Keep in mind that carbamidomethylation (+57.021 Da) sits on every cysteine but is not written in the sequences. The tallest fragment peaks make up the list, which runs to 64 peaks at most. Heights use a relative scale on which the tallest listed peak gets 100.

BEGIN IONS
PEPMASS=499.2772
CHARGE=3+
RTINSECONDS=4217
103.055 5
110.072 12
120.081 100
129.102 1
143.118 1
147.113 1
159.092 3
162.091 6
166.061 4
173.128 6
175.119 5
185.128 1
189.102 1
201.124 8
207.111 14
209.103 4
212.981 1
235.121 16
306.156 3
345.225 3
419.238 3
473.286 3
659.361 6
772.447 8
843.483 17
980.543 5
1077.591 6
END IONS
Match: FSLAPHALWQGIR
How sure: almost certain, 99%
Mods: none | Theoretical neutral mass: 1494.8096 Da | Share of listed intensity explained: 91% | Source protein: Na+/H+ antiporter NhaA (nhaA, A0ACD4B217) | Location: 10-22
Assigned peaks:
- 110.072: immonium H
- 120.081: immonium F
- 159.092: immonium W
- 173.128: int SL-CO
- 175.119: y1
- 185.128: int LA
- 201.124: int SL
- 207.111: a2
- 209.103: int HA
- 235.121: int PH
- 306.156: int APH
- 345.225: y3
- 419.238: b8++
- 473.286: y4
- 659.361: y5
- 772.447: y6
- 843.483: y7
- 980.543: y8
- 1077.591: y9

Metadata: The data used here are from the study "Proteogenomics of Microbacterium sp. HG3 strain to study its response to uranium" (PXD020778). The sample comes from Microbacterium sp. Sample conditions: strain: HG3. The enzyme used for digestion was trypsin. Note that the instrument was Q Exactive HF.